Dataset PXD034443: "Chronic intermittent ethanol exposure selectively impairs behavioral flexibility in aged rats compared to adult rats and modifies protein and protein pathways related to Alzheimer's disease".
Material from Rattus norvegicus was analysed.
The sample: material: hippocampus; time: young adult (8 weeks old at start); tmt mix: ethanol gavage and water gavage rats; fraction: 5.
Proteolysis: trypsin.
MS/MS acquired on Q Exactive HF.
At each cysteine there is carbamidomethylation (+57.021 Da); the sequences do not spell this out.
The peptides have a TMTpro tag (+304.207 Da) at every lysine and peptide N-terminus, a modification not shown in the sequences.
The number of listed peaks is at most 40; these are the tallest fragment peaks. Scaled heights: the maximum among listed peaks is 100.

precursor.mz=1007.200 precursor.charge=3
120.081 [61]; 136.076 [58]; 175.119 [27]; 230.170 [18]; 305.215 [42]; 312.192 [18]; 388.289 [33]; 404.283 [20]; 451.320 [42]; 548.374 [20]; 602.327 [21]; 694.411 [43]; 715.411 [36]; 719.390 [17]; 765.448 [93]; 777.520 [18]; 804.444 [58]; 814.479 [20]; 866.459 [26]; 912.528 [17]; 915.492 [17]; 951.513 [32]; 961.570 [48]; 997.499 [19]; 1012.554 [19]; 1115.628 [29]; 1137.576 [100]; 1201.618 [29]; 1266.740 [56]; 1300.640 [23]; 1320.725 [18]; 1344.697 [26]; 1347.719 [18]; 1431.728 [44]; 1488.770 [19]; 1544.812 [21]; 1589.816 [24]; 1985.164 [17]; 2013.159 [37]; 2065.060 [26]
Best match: FLEAPVSGNQQLSNDGMLVILAAGDR
Conf.: 0.90
Alternatives: none
Elemental formula: C125[13C]7H216N34[15N]2O42S
Theoretical neutral mass: 3018.5769 Da
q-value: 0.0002
Protein's organism: Rattus norvegicus
Observed mass: 3018.578 Da
Residues the ladder does not order: F1-E3, P5-V6, S7-Q10, N14-D15, G16-L18, L21-D25
Annotated peaks: {"y1 +R": 175.119, "y6": 602.327, "y7 +I": 715.411, "y8 +V": 814.479, "y11 +GML": 1115.628, "y13 +ND": 1344.697, "y14 +S": 1431.728, "y15 +L": 1544.812, "b3 +FLE": 694.411, "b4 +A": 765.448, "b6 +PV": 961.570, "b10": 1347.719, "imm(F)": 120.081, "tag ion": 305.215}